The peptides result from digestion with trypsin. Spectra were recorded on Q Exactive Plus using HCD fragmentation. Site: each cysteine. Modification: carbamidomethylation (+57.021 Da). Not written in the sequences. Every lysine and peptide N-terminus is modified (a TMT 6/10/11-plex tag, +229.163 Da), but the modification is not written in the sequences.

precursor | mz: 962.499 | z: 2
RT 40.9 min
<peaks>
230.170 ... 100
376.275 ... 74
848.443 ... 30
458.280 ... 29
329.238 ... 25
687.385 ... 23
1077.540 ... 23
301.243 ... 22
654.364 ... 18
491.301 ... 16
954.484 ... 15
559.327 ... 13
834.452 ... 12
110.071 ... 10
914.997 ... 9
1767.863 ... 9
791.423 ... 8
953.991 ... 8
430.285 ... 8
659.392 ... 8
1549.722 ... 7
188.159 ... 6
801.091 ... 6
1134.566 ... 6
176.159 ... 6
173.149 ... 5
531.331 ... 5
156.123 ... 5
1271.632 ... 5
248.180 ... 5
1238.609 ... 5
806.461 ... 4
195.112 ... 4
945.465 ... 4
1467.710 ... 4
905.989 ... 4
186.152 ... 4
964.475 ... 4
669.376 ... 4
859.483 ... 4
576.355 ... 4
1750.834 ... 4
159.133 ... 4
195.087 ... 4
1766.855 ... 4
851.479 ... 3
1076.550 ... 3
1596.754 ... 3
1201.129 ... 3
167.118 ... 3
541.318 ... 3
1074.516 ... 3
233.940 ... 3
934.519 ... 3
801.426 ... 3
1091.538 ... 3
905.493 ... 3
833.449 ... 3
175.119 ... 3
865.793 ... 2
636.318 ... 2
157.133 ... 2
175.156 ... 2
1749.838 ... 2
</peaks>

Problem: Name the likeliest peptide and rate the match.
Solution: VETQFQNGHYDK
Probability correct: 99%
Competing matches: -

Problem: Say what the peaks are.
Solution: immonium H = 110.071, internal GH = 195.087, tag ion = 230.170, a1 = 301.243, b1 = 329.238, y1 = 376.275, a2 = 430.285, b2 = 458.280, y2 = 491.301, a3 = 531.331, b3-H2O = 541.318, b3 = 559.327, y3 = 654.364, a4 = 659.392, b4-H2O = 669.376, b4 = 687.385, y4 = 791.423, a5 = 806.461, b5 = 834.452, y5 = 848.443, y6-NH3 = 945.465, precursor-NH3^2 = 953.991, b7 = 1076.550